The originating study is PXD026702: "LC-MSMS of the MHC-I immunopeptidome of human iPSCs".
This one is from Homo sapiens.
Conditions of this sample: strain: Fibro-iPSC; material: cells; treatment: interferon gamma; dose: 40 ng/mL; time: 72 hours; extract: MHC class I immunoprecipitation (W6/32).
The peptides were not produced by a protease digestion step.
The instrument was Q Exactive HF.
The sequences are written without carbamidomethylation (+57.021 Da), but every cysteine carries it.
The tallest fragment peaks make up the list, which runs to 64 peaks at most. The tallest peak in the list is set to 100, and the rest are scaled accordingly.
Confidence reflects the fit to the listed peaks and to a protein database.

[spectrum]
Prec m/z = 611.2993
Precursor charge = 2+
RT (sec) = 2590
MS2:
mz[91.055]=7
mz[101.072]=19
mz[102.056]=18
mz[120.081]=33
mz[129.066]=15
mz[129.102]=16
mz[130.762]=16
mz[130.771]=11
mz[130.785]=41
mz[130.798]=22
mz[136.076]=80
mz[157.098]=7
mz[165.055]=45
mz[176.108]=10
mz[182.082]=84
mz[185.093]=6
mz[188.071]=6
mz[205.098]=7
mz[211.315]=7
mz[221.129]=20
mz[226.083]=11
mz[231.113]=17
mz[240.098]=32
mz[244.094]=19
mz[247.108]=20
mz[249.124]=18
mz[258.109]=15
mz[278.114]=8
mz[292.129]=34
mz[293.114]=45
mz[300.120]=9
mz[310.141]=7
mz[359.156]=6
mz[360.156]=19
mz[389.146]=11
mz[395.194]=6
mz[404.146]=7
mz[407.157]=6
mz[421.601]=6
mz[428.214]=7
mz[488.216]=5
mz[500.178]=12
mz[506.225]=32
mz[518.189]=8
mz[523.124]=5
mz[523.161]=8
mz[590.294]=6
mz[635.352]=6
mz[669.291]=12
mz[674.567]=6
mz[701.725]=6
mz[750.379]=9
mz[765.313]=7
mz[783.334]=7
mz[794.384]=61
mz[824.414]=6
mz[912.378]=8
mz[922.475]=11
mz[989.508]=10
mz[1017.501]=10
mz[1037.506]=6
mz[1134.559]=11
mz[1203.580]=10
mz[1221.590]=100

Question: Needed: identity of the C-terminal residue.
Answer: Tryptophan, W.

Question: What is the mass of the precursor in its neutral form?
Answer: Applying (m/z − 1.00728) × 2 yields 1220.584 Da.

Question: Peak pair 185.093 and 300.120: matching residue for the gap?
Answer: The observed gap, 115.027, agrees with the residue mass of aspartate (D), 115.027.

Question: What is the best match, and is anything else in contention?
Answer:
1) SPDKPGKGSYW [99%]

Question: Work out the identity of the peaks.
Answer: 205.098 y1 | 794.384 y7 | 922.475 y8 | 1037.506 y9 | 1134.559 y10 | 185.093 b2 | 300.120 b3 | 428.214 b4 | 1017.501 b10 | 750.379 b8-NH3 | 157.098 a2 | 989.508 a10 | 1221.590 precursor | 136.076 imm. Y
Looks chimeric with: FTEQYNEQY/2 at m/z 611.26, with 182.082 y1 | 249.124 b2 | 310.141 y2 | 506.225 b4 | 669.291 b5 | 783.334 b6 | 912.378 b7